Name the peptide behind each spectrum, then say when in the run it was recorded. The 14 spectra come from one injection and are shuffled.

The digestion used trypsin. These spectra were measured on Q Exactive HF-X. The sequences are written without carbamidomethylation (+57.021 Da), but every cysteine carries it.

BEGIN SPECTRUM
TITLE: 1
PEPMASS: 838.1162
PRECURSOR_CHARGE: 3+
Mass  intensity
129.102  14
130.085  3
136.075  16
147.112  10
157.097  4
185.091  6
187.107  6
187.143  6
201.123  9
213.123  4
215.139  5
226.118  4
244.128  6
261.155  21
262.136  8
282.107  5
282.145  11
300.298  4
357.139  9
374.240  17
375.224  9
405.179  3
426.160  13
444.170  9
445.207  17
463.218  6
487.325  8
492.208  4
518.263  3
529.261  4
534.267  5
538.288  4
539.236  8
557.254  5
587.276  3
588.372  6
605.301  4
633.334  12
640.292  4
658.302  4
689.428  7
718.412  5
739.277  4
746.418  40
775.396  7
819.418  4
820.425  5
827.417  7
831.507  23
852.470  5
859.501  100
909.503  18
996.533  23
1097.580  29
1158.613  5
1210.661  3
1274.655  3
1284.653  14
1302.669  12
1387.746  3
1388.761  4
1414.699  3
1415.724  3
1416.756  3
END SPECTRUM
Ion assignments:
147.11  y1+
261.16  y2+
374.24  y3+
487.33  y4+
588.37  y5+
909.50  y8+
996.53  y9+
1097.58  y10+
1210.66  y11+
827.42  y16++
534.27  b4+
633.33  b5+
746.42  b6+
859.50  b7+
1158.61  b10+
1302.67  b12+
129.10  y1-H2O+
130.09  y1-NH3+
244.13  y2-NH3+
1284.65  b12-H2O+
831.51  a7+
157.10  internal PS-CO
185.09  internal PS
187.14  internal IT-CO
201.12  internal SI
215.14  internal IT
357.14  internal PSDG
444.17  internal PSDGS
557.25  internal PSDGSI
136.08  imm(Y)
Candidate: TRFEVLIPSDGSITSGYTTIINK [0.99]
Retention time: 48.9 min

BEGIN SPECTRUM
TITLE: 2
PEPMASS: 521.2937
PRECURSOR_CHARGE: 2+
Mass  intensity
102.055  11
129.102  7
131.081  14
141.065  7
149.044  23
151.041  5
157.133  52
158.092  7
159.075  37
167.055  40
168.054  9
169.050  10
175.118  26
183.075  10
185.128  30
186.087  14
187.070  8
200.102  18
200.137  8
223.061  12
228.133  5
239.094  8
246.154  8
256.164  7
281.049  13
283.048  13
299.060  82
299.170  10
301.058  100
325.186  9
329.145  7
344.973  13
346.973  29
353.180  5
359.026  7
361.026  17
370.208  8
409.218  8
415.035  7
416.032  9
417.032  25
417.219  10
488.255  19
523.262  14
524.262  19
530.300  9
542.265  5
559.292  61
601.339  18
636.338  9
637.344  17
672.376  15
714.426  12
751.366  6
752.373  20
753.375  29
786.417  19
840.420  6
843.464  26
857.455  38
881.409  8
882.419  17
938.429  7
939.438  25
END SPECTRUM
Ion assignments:
175.12  y1+
417.22  y3+
488.26  y4+
559.29  y5+
672.38  y6+
786.42  y7+
857.46  y8+
185.13  b2+
256.16  b3+
370.21  b4+
158.09  y1-NH3+
542.27  y5-NH3+
840.42  y8-NH3+
353.18  b4-NH3+
157.13  a2+
299.17  internal IAN
Candidate: AIANIAAQNR [0.99]
Retention time: 25.7 min

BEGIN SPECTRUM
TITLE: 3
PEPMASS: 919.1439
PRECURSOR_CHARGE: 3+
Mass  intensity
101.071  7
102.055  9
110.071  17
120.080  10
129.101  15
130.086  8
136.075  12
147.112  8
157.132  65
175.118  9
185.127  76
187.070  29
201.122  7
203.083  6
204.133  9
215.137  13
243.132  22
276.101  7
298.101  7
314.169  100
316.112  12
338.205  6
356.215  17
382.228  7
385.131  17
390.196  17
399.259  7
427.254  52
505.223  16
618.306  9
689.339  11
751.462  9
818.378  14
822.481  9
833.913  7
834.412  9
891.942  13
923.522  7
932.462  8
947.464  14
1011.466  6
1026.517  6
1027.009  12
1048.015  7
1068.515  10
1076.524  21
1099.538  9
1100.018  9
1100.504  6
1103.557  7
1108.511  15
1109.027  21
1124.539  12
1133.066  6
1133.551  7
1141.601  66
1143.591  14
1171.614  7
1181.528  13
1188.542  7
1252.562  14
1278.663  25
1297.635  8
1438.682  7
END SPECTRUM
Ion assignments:
147.11  y1+
390.20  y3+
505.22  y4+
618.31  y5+
689.34  y6+
818.38  y7+
1141.60  y10+
1278.66  y11+
891.94  y16++
185.13  b2+
314.17  b3+
427.25  b4+
129.10  y1-H2O+
130.09  y1-NH3+
947.46  y17-NH3++
1100.02  y20-NH3++
157.13  a2+
399.26  a4+
215.14  internal IE-CO
243.13  internal IE
276.10  internal M[+15.9949]Q
338.21  internal IEL-H2O
356.22  internal IEL
101.07  imm(Q)
102.06  imm(E)
110.07  imm(H)
136.08  imm(Y)
Candidate: AIELLGTM[+15.9949]QGGYNIHPLIEALDNEK [0.90]
Retention time: 53.7 min

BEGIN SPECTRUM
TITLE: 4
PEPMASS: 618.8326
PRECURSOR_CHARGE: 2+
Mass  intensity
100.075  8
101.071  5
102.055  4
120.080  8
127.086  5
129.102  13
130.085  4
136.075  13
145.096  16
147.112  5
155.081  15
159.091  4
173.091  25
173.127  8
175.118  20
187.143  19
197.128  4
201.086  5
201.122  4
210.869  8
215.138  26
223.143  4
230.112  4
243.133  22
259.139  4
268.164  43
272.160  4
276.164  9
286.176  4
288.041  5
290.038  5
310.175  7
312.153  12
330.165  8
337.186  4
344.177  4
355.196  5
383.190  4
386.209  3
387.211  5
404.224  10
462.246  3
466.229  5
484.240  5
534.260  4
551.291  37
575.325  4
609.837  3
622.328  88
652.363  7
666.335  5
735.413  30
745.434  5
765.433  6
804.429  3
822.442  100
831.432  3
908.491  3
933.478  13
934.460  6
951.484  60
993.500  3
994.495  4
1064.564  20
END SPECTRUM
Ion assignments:
175.12  y1+
276.16  y2+
404.22  y3+
551.29  y4+
622.33  y5+
735.41  y6+
822.44  y7+
951.48  y8+
1064.56  y9+
173.09  b2+
286.18  b3+
259.14  y2-NH3+
386.21  y3-H2O+
534.26  y4-NH3+
804.43  y7-H2O+
933.48  y8-H2O+
934.46  y8-NH3+
155.08  b2-H2O+
268.16  b3-H2O+
484.24  b5-H2O+
145.10  a2+
173.13  internal SI-CO
187.14  internal TL-CO
197.13  internal TL-H2O
201.12  internal SI
215.14  internal TL
230.11  internal QT
243.13  internal LE
272.16  internal SIA
312.15  internal LES-H2O
330.17  internal LES
101.07  imm(Q)
102.06  imm(E)
120.08  imm(F)
Candidate: ATLESIAFQTR [0.99]
Retention time: 42.1 min

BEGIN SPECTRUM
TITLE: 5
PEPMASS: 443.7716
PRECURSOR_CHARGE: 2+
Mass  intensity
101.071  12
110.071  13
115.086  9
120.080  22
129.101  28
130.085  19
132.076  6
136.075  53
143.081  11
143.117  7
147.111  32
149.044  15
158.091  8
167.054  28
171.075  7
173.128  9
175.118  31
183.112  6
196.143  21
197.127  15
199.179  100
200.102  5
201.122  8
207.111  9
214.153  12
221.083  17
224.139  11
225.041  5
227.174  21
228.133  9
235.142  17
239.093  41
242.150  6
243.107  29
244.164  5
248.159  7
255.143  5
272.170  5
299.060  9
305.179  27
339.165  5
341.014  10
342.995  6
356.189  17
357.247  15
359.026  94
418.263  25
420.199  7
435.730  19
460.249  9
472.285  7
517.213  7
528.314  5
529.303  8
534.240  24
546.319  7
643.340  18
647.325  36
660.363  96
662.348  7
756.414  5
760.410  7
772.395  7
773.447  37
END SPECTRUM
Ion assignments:
147.11  y1+
248.16  y2+
305.18  y3+
418.26  y4+
546.32  y5+
660.36  y6+
773.45  y7+
227.17  b2+
129.10  y1-H2O+
130.09  y1-NH3+
201.12  y4-NH3++
528.31  y5-H2O+
643.34  y6-NH3+
756.41  y7-NH3+
199.18  a2+
356.19  internal LNQ
101.07  imm(Q)
Candidate: LLNQLGTK [0.99]
Retention time: 28.9 min

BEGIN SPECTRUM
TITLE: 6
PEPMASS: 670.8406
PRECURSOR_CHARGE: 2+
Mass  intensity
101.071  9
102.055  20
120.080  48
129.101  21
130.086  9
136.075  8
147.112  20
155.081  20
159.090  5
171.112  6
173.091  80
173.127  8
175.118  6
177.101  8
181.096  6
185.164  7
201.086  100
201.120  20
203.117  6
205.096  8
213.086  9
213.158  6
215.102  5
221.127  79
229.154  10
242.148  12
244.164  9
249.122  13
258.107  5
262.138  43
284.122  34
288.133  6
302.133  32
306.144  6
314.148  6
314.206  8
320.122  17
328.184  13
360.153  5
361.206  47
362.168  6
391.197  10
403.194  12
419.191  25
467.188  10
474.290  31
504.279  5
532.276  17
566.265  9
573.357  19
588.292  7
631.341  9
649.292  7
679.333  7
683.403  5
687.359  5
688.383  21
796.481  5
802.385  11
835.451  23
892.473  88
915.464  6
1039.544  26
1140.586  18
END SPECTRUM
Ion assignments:
147.11  y1+
262.14  y2+
361.21  y3+
474.29  y4+
573.36  y5+
688.38  y6+
835.45  y7+
892.47  y8+
1039.54  y9+
1140.59  y10+
201.09  b2+
302.13  b3+
129.10  y1-H2O+
130.09  y1-NH3+
284.12  b3-H2O+
173.09  a2+
177.10  internal FG-CO
185.16  internal VI-CO
205.10  internal FG
213.16  internal VI
215.10  internal DV
221.13  internal TF-CO
249.12  internal TF
288.13  internal TFG-H2O
306.14  internal TFG
320.12  internal GFD
328.18  internal DVI
362.17  internal FDV
419.19  internal GFDV
467.19  internal FGFD
102.06  imm(E)
120.08  imm(F)
Candidate: AETFGFDVIVDK [0.99]
Apparently also in the isolation window: LKDGVGLLPTVLDVTENPK, charge 3, m/z 670.05; its peaks: y2+ 244.16, y5+ 588.29, b7+ 683.40, y6+ 687.36, y7+ 802.39
Retention time: 49.4 min

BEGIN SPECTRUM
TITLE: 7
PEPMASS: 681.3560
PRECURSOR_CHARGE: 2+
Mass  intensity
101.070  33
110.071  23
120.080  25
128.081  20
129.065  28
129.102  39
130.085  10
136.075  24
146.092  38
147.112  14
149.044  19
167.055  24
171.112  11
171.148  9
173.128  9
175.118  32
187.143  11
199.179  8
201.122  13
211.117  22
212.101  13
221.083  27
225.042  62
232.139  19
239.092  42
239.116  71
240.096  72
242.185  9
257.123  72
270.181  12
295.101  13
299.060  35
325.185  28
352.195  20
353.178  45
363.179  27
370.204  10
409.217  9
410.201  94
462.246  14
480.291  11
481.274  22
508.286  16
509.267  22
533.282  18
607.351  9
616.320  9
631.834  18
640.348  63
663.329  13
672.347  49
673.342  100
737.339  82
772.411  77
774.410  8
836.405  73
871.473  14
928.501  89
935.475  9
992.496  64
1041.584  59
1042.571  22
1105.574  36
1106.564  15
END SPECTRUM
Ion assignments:
175.12  y1+
232.14  y2+
363.18  y3+
462.25  y4+
533.28  y5+
737.34  y7+
836.41  y8+
935.48  y9+
992.50  y10+
1105.57  y11+
257.12  b2+
370.20  b3+
616.32  y6-CH4SO+
673.34  y7-CH4SO+
772.41  y8-CH4SO+
871.47  y9-CH4SO+
928.50  y10-CH4SO+
1041.58  y11-CH4SO+
240.10  b2-NH3+
352.20  b3-H2O+
353.18  b3-NH3+
409.22  b4-H2O+
410.20  b4-NH3+
508.29  b5-H2O+
509.27  b5-NH3+
607.35  b6-H2O+
101.07  a1+
672.35  p-H2O++
171.11  internal IG
270.18  internal IGV
Candidate: QQIGVVGM[+15.9949]AVMGR [0.99]
Retention time: 36.8 min

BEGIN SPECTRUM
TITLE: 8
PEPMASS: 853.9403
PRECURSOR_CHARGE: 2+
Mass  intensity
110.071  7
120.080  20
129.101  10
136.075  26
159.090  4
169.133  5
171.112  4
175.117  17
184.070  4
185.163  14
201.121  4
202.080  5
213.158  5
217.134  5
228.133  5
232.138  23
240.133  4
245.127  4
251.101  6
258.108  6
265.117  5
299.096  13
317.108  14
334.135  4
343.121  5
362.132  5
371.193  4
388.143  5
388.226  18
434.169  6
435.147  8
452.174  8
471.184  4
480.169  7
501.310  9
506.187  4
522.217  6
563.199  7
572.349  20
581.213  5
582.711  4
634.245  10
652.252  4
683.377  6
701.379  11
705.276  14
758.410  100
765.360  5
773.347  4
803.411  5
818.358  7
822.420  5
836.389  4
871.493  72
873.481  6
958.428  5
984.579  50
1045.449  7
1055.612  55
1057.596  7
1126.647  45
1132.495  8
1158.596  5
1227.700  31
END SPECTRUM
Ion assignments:
175.12  y1+
232.14  y2+
388.23  y4+
501.31  y5+
572.35  y6+
701.38  y7+
758.41  y8+
871.49  y9+
984.58  y10+
1055.61  y11+
1126.65  y12+
1227.70  y13+
202.08  b3+
317.11  b4+
480.17  b5+
581.21  b6+
652.25  b7+
683.38  y7-H2O+
184.07  b3-H2O+
299.10  b4-H2O+
563.20  b6-H2O+
634.25  b7-H2O+
705.28  b8-H2O+
818.36  b9-H2O+
452.17  a5+
171.11  internal LG
258.11  internal GEA
265.12  internal YT
371.19  internal LGEA
136.08  imm(Y)
Candidate: GGSDYTAALLGEALGVGR [0.99]
Retention time: 56.5 min

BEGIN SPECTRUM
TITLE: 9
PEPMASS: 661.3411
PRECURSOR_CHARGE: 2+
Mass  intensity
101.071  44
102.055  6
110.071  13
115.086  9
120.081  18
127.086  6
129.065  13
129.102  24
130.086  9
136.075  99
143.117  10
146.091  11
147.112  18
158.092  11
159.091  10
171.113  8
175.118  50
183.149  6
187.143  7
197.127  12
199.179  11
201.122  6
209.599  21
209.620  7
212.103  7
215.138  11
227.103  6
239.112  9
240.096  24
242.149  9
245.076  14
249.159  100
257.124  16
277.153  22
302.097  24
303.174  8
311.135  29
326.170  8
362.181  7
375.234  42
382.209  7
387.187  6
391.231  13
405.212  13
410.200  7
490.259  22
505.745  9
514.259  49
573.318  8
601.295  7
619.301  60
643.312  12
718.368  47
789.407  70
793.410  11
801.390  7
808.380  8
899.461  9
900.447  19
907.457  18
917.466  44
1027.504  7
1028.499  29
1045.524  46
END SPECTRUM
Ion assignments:
175.12  y1+
375.23  y3+
490.26  y4+
619.30  y5+
718.37  y6+
789.41  y7+
917.47  y8+
1045.52  y9+
277.15  b2+
405.21  b3+
158.09  y1-NH3+
601.30  y5-H2O+
899.46  y8-H2O+
900.45  y8-NH3+
1027.50  y9-H2O+
1028.50  y9-NH3+
514.26  y9-H2O++
249.16  a2+
143.12  internal AV-CO
171.11  internal AV
201.12  internal SL
242.15  internal IQ
245.08  internal ED
257.12  internal QQ
101.07  imm(Q)
102.06  imm(E)
136.08  imm(Y)
Candidate: YIQQAVEDSLR [0.99]
Retention time: 37.7 min

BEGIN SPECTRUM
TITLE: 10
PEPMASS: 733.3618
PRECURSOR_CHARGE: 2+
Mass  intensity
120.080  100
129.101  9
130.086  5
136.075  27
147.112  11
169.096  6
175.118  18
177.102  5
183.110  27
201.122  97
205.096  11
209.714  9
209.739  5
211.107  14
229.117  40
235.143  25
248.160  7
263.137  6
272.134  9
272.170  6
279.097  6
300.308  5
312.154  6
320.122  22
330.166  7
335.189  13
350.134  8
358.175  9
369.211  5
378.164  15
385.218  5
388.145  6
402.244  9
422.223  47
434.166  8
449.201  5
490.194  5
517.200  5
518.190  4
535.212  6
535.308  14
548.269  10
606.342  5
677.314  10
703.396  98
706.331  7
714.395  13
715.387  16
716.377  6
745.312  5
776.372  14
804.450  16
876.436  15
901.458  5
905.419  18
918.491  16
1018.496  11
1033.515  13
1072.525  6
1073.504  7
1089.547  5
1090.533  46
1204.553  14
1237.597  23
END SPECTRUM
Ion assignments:
147.11  y1+
248.16  y2+
335.19  y3+
422.22  y4+
535.31  y5+
606.34  y6+
703.40  y7+
804.45  y8+
918.49  y9+
1033.52  y10+
1090.53  y11+
1237.60  y12+
229.12  b2+
129.10  y1-H2O+
130.09  y1-NH3+
901.46  y9-NH3+
1072.53  y11-H2O+
1073.50  y11-NH3+
211.11  b2-H2O+
358.18  b3-H2O+
745.31  b7-H2O+
201.12  a2+
169.10  internal PA
177.10  internal FG-CO
205.10  internal FG
320.12  internal FGD
369.21  internal PAIS
388.15  internal GDNT
434.17  internal FGDN
120.08  imm(F)
Candidate: EVFGDNTPAISSTK [0.99]
Retention time: 34.0 min

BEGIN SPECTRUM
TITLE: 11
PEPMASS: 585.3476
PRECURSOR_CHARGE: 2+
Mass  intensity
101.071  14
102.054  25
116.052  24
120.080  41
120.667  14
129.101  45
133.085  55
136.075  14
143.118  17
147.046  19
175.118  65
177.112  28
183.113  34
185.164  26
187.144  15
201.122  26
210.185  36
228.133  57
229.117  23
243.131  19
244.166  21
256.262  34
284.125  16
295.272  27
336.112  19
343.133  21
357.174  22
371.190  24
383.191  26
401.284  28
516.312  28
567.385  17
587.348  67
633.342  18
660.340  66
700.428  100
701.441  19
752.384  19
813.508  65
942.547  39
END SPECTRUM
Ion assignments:
175.12  y1+
401.28  y3+
516.31  y4+
587.35  y5+
700.43  y6+
813.51  y7+
942.55  y8+
228.13  b3+
357.17  b4+
101.07  a2+
102.05  imm(E)
Candidate: GAVELIADLLR [0.99]
Retention time: 58.6 min

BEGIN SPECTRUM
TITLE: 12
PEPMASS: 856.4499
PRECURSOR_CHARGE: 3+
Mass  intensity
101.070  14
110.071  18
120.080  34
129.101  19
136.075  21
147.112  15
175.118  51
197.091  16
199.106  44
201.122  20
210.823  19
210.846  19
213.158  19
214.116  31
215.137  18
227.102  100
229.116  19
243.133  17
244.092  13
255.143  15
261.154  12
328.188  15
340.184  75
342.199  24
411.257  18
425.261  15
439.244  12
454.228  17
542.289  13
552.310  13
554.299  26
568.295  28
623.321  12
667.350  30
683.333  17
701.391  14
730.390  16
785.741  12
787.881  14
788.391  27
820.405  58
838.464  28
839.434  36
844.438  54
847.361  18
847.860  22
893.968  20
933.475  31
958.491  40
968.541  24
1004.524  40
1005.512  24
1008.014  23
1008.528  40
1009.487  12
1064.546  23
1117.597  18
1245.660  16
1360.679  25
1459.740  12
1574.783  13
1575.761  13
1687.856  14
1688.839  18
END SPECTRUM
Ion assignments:
175.12  y1+
425.26  y3+
554.30  y4+
683.33  y5+
820.41  y6+
933.48  y7+
1004.52  y8+
1117.60  y9+
1245.66  y10+
623.32  y10++
1360.68  y11+
1459.74  y12+
730.39  y12++
1574.78  y13+
787.88  y13++
1687.86  y14+
844.44  y14++
893.97  y15++
958.49  y16++
1008.01  y17++
1064.55  y18++
214.12  b2+
197.09  b2-NH3+
340.18  internal PEL
342.20  internal ELV
454.23  internal NPEL
568.30  internal PELVE
101.07  imm(Q)
110.07  imm(H)
Candidate: VNPELVEVLDVDQLAIHEEHLR [0.99]
Retention time: 50.7 min

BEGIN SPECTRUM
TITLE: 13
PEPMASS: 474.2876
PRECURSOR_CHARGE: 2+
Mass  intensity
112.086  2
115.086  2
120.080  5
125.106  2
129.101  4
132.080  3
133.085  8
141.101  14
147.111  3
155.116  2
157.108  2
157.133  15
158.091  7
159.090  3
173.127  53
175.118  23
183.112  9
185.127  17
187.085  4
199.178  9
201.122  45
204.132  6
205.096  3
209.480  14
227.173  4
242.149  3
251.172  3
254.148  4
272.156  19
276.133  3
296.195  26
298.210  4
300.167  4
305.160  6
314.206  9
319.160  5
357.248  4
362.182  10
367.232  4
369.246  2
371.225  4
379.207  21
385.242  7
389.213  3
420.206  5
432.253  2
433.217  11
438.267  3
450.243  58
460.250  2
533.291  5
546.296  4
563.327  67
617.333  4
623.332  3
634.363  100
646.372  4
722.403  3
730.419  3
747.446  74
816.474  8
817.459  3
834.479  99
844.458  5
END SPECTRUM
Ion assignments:
175.12  y1+
379.21  y3+
450.24  y4+
563.33  y5+
634.36  y6+
747.45  y7+
834.48  y8+
201.12  b2+
314.21  b3+
385.24  b4+
157.11  y1-H2O+
158.09  y1-NH3+
305.16  y2-NH3+
362.18  y3-NH3+
433.22  y4-NH3+
546.30  y5-NH3+
617.33  y6-NH3+
730.42  y7-NH3+
816.47  y8-H2O+
817.46  y8-NH3+
183.11  b2-H2O+
296.20  b3-H2O+
367.23  b4-H2O+
173.13  a2+
357.25  a4+
157.13  internal LA-CO
185.13  internal LA
205.10  internal GF
242.15  internal LAG
276.13  internal AGF
298.21  internal LAL
369.25  internal LALA
112.09  imm(R-NH3)
120.08  imm(F)
Candidate: ISLALAGFR [0.99]
Retention time: 46.6 min

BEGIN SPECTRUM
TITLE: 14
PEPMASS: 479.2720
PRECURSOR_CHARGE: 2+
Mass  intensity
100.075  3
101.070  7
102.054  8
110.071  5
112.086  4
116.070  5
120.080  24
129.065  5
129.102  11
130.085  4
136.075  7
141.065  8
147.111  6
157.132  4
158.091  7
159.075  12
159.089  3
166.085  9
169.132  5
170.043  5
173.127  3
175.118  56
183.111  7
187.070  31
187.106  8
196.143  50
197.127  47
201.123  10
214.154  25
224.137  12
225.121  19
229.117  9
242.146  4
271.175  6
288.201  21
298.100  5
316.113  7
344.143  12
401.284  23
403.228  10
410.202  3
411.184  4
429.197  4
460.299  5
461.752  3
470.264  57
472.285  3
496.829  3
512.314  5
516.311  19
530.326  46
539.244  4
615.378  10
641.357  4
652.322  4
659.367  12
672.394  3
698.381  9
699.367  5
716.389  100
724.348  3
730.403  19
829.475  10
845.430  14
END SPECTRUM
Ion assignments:
175.12  y1+
288.20  y2+
401.28  y3+
530.33  y4+
659.37  y5+
716.39  y6+
829.48  y7+
242.15  b2+
158.09  y1-NH3+
512.31  y4-H2O+
641.36  y5-H2O+
698.38  y6-H2O+
699.37  y6-NH3+
224.14  b2-H2O+
225.12  b2-NH3+
410.20  b4-H2O+
411.18  b4-NH3+
539.24  b5-H2O+
652.32  b6-H2O+
101.07  a1+
214.15  a2+
271.18  a3+
470.26  p-H2O++
159.08  internal GE-CO
187.07  internal GE
298.10  internal GEE-H2O
316.11  internal GEE
429.20  internal LGEE
102.05  imm(E)
112.09  imm(R-NH3)
Candidate: QLGEELLR [0.99]
Retention time: 37.4 min